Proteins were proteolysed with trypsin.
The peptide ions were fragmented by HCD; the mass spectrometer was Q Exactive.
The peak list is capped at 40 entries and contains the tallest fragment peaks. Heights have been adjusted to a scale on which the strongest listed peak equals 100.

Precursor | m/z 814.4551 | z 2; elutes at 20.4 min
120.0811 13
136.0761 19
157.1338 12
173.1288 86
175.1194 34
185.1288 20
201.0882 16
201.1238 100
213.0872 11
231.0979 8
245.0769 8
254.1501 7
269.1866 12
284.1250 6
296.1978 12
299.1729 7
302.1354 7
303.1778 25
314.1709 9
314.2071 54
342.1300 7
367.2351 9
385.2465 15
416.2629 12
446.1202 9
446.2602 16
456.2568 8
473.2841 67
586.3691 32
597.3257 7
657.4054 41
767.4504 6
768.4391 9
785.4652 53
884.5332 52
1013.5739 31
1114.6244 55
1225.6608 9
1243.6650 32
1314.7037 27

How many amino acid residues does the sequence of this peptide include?
Residues: 16.

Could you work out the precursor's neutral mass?
1626.896 Da, calculated as (m/z − 1.00728) × 2.

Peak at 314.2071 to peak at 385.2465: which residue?
Observed difference: 71.0394. Matching residue: alanine (A). Residue mass: 71.0371.

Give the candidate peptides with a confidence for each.
1. SLLAETEVQAIGLGAR: firm, 99%

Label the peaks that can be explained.
175.1194 [y1]; 303.1778 [y3]; 416.2629 [y4]; 473.2841 [y5]; 586.3691 [y6]; 657.4054 [y7]; 785.4652 [y8]; 884.5332 [y9]; 1013.5739 [y10]; 1114.6244 [y11]; 1243.6650 [y12]; 1314.7037 [y13]; 201.1238 [b2]; 314.2071 [b3]; 385.2465 [b4]; 456.2568 [y5-NH3]; 768.4391 [y8-NH3]; 1225.6608 [y12-H2O]; 296.1978 [b3-H2O]; 367.2351 [b4-H2O]; 597.3257 [b6-H2O]; 173.1288 [a2]; 157.1338 [LA-CO internal]; 185.1288 [LA internal]; 201.0882 [AE internal]; 213.0872 [ET-H2O internal]; 231.0979 [ET internal]; 284.1250 [AET-H2O internal]; 299.1729 [VQA internal]; 302.1354 [AET internal]; 314.1709 [LAE internal]

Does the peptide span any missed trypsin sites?
Zero.

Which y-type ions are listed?
y1, y3, y4, y5, y6, y7, y8, y9, y10, y11, y12 and y13.

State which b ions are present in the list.
b2, b3 and b4.